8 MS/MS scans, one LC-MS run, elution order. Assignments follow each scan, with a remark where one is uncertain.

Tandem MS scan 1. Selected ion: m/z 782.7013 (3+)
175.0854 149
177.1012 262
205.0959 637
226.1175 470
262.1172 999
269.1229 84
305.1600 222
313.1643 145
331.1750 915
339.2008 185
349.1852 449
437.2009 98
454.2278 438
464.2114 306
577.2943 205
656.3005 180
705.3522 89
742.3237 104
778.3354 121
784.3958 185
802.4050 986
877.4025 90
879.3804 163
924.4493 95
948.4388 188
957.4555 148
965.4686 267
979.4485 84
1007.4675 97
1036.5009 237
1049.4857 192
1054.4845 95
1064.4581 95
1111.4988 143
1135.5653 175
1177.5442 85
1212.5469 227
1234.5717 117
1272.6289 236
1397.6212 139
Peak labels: y2 +W[+15.9949]K 349.1852, y3 +D 464.2114, y4 +I 577.2943, y5 +Q 705.3522, y6 +P 802.4050, y7 +Y 965.4686, y8 +A 1036.5009, y9 +V 1135.5653, y10 +H 1272.6289, y17^2+ 1007.4675, b2 +FG 205.0959, b3 +G 262.1172, y2-18 331.1750, y6-18 784.3958, y7-17 948.4388, a2 177.1012, internal-PQ 226.1175, internal-PQI 339.2008, internal-PQID 454.2278, internal-PQIDW[+15.9949] 656.3005
Candidate: FGGATGNFNAHHVAYPQIDW[+15.9949]K
Confidence: moderate, 75%
Not ruled out: anything else (very weak, 25%)
Precursor neutral mass: 2345.082 Da

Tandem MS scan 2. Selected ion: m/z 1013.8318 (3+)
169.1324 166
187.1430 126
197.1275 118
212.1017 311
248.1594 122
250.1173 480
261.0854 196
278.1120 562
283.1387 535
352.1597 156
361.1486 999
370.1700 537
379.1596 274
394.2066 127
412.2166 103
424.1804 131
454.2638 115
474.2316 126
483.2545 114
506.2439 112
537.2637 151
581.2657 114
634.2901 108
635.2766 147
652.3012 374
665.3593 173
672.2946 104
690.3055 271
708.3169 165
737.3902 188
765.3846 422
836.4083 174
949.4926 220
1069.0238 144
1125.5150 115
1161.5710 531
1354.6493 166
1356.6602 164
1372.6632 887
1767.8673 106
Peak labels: y2 +TK 248.1594, y4 +EE 506.2439, y5 +W[+15.9949] 708.3169, y6 +K 836.4083, y7 +L 949.4926, y9 +PD 1161.5710, y11 +PN 1372.6632, y15 1767.8673, y19^2+ 1069.0238, b2 +NY 278.1120, b3 +T 379.1596, y11-18 1354.6493, b2-17 261.0854, b3-18 361.1486, b4-18 474.2316, b7-17 690.3055, a2 250.1173, internal-PV-28 169.1324, internal-PV 197.1275, internal-PN 212.1017, internal-PGQ 283.1387, internal-PGQS 370.1700, internal-PNPD 424.1804, internal-PDLK 454.2638, internal-PNPDL 537.2637, internal-PGQSPN 581.2657, internal-PNPDLK 665.3593
Candidate: NYTIGGTPVPGQSPNAIPNPDLKW[+15.9949]EETK
Confidence: weak, 40%
Not ruled out: anything else (weak, 60%)
Precursor neutral mass: 3038.474 Da

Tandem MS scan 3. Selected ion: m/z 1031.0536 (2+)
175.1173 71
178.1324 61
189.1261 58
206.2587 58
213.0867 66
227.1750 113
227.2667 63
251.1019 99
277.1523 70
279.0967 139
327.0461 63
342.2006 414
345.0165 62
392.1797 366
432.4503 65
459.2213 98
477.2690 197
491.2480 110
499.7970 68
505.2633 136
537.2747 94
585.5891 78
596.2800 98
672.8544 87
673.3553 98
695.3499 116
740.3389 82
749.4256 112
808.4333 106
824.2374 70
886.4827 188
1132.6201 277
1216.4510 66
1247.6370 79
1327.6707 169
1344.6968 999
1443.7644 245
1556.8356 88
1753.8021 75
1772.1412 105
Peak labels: y4 537.2747, y6 +VL 749.4256, y7 +H 886.4827, y9 +FV 1132.6201, y10 +D 1247.6370, y11 +P 1344.6968, y11^2+ 672.8544, y12 +V 1443.7644, y13 +I 1556.8356, b2 +LL 227.1750, b3 +D 342.2006, b4 +Y 505.2633, y11-17 1327.6707, a4 477.2690, internal-PD 213.0867, internal-DY-28 251.1019, internal-YI 277.1523, internal-DY 279.0967, internal-LDY 392.1797, internal-VPDF 459.2213, internal-DYIV 491.2480, internal-PDFVH 596.2800, internal-PDFVHV 695.3499, y11^2+ 13C 673.3553
Candidate: LLDYIVPDFVHVLYNGR[+28.0313]
Confidence: weak, 45%
Not ruled out: anything else (weak, 55%)
Precursor neutral mass: 2060.093 Da

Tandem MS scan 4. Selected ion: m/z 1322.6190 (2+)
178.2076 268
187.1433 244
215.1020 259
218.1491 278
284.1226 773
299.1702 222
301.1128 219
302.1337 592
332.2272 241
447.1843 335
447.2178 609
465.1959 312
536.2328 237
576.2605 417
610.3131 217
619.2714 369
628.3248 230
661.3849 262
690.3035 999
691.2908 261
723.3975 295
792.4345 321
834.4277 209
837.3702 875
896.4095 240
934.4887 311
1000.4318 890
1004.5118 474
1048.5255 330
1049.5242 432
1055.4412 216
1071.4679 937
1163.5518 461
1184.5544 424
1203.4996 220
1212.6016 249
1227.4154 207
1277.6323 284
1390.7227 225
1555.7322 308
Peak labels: y2 +AK 218.1491, y4 +ND 447.2178, y5 +E 576.2605, y6 +N 690.3035, y7 +F 837.3702, y8 +Y 1000.4318, y9 +A 1071.4679, y10 +I 1184.5544, y14 1555.7322, b2 +[+26.0157]-TS 215.1020, b3 +S 302.1337, b4 +Y 465.1959, b5 +A 536.2328, y22-17^2+ 1163.5518, b3-18 284.1226, b4-18 447.1843, b6-18 619.2714, internal-ANL 299.1702, internal-NDA 301.1128
Candidate: [+26.0157]-TSSYATGPANLGNSLIAYFNENDAK
Confidence: strong, 90%
Error: -8.3 ppm
Precursor neutral mass: 2643.223 Da
Order taken from the database: T1-S2, T6-L11, G12-L15, N22-D23, A24-K25

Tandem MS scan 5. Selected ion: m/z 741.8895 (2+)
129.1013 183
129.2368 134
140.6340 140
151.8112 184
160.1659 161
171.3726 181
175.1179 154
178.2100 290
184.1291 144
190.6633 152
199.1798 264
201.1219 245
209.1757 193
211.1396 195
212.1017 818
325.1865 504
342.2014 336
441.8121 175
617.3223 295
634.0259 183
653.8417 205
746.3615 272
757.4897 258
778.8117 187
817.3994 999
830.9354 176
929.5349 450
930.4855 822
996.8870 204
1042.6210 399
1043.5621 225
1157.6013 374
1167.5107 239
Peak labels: y5 617.3223, y6 +E 746.3615, y7 +A 817.3994, y8 +L 930.4855, y9 +L 1043.5621, y10 +N 1157.6013, a2 201.1219, internal-LPN 325.1865
Candidate: DLPNLLAEVEEGR[+28.0313]
Confidence: weak, 50%
Not ruled out: anything else (weak, 50%)
Precursor neutral mass: 1481.764 Da

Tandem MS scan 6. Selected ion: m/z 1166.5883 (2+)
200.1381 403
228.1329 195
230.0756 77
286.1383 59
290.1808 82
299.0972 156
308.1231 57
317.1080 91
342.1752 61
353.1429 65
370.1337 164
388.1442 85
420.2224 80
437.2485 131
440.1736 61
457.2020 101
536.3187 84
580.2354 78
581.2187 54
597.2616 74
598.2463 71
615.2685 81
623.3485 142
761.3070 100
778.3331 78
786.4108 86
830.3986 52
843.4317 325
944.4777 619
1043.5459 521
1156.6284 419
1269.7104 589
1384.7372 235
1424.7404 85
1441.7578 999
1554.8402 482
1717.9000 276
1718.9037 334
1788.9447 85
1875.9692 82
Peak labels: y2 +SR[+28.0313] 290.1808, y3 +F 437.2485, y4 +V 536.3187, y5 +S 623.3485, y6 +Y 786.4108, y7 +G 843.4317, y8 +T 944.4777, y9 +V 1043.5459, y10 +L 1156.6284, y11 +L 1269.7104, y12 +D 1384.7372, y13 +G 1441.7578, y14 +L 1554.8402, y15 +Y 1717.9000, y16 +A 1788.9447, y17 +S 1875.9692, b2 +NI 228.1329, b3 +N 342.1752, b4 +D 457.2020, b6 +SA 615.2685, b7 +Y 778.3331, y3-17 420.2224, y13-17 1424.7404, b4-17 440.1736, b6-18 597.2616, b6-17 598.2463, b7-17 761.3070, a2 200.1381, internal-ND 230.0756, internal-LGD 286.1383, internal-NDS-18 299.0972, internal-GYS 308.1231, internal-NDS 317.1080, internal-NDSA 388.1442, y15 13C 1718.9037
Candidate: NINDSAYLGDLLVTGYSVFSR[+28.0313]
Confidence: strong, 90%
Error: -5.4 ppm
Precursor neutral mass: 2331.162 Da
Order taken from the database: N1-I2, S20-R21

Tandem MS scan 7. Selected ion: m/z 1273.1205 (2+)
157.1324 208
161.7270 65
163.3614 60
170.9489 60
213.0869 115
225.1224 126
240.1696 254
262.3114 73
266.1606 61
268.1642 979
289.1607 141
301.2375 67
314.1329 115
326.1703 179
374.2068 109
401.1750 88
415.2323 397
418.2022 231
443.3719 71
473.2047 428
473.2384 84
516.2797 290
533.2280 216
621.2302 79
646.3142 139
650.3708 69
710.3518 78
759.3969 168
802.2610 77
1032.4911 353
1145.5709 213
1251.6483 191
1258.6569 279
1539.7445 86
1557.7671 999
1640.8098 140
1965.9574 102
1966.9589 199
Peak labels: y2 +NR 289.1607, y3 +E 418.2022, y4 +D 533.2280, y5 +L 646.3142, y6 +I 759.3969, y9 +GSE 1032.4911, y10 +L 1145.5709, y11 +I 1258.6569, y14 +PSD 1557.7671, b2 +[+26.0157]-IQ 268.1642, b3 +F 415.2323, b4 +T 516.2797, y3-17 401.1750, y14-18 1539.7445, y15-64 1640.8098, y18-64 1965.9574, b6-18 710.3518, a2 240.1696, internal-PD 213.0869, internal-TPD 314.1329, internal-PDL 326.1703, internal-PDLM[+15.9949] 473.2047, y18-64 13C 1966.9589
Candidate: [+26.0157]-IQFTPDLM[+15.9949]PSDILGSEILDENR
Confidence: strong, 90%
Error: -6.0 ppm
Precursor neutral mass: 2544.226 Da
Order taken from the database: I1-Q2, P5-M8, P9-D11, G14-E16, N21-R22

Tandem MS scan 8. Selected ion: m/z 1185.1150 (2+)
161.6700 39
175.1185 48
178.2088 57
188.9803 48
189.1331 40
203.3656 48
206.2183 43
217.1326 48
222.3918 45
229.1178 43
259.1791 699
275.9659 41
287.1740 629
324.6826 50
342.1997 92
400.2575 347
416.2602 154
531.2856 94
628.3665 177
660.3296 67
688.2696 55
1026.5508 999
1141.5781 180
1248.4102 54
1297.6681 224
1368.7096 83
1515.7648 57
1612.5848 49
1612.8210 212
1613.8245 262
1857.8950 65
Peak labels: y1 +R 175.1185, y3 +IQ 416.2602, y4 +D 531.2856, y5 +E 660.3296, y9 1026.5508, y10 +D 1141.5781, y12 +GV 1297.6681, y13 +A 1368.7096, y14 +F 1515.7648, y15 +P 1612.8210, b2 +[+26.0157]-FI 287.1740, b3 +L 400.2575, b5 +LD 628.3665, a2 259.1791, internal-LD 229.1178, internal-LLD 342.1997, y15 13C 1613.8245
Candidate: [+26.0157]-FILLDEPFAGVDPVAVEDIQR
Confidence: strong, 85%
Not ruled out: anything else (very weak, 15%)
Error: -6.8 ppm
Precursor neutral mass: 2368.215 Da
Order taken from the database: F1-I2, L4-D5, G10-V11, P13-V16, I19-Q20

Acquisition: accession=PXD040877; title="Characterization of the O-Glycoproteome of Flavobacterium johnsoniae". Sample organism: Flavobacterium johnsoniae UW101. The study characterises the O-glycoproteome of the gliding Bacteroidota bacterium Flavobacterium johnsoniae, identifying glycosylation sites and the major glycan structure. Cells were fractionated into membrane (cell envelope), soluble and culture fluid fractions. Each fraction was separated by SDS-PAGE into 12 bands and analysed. The sample: strain: UW101; material: soluble fraction; extract: SDS-PAGE gel bands, trypsin digest. The enzyme used for digestion was trypsin. The instrument in this experiment was Orbitrap Fusion Lumos.